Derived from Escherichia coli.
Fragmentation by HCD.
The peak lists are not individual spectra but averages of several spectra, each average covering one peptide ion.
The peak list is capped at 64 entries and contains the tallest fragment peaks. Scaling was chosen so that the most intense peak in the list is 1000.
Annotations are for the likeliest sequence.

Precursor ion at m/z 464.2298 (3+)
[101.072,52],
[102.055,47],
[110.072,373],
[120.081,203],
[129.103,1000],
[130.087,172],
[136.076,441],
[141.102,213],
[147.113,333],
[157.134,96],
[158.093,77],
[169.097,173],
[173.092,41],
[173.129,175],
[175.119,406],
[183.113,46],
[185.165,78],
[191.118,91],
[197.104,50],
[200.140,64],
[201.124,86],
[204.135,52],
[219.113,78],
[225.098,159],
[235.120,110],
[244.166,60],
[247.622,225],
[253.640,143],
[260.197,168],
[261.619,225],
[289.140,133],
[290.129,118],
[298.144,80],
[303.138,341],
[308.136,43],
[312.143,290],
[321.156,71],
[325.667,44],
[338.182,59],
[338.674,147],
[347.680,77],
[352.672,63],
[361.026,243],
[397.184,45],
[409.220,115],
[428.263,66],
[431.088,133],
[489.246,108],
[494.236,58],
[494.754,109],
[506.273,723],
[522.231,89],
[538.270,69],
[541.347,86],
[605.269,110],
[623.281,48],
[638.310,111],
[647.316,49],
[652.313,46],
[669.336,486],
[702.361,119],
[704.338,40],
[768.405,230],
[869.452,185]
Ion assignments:
175.12 → y1 +R
338.18 → y2 +Y
409.22 → y3 +A
506.27 → y4 +P
253.64 → y4²⁺
669.34 → y5 +Y
768.41 → y6 +V
869.45 → y7 +T
647.32 → y11²⁺
169.10 → b2 +PA
522.23 → b5 +ESH
261.62 → b5²⁺
623.28 → b6 +T
312.14 → b6²⁺
158.09 → y1-NH3
321.16 → y2-NH3
489.25 → y4-NH3
652.31 → y5-NH3
494.75 → y8-H2O²⁺
538.27 → y9-H2O²⁺
638.31 → y11-H2O²⁺
605.27 → b6-H2O
303.14 → b6-H2O²⁺
704.34 → b7-H2O
352.67 → b7-H2O²⁺
141.10 → a2
494.24 → a5
173.13 → internal-TV-CO
183.11 → internal-TV-H2O
197.10 → internal-SH-CO
201.12 → internal-TV
225.10 → internal-SH
102.06 → immonium E
110.07 → immonium H
136.08 → immonium Y
Peptide call: PAESHTVYPAYR, probability 99%
Modified residues: none
Formula: C63H91N17O19
Theoretical neutral mass: 1389.6677 Da
Matched intensity: 59%
Order not shown by the fragments: E3-H5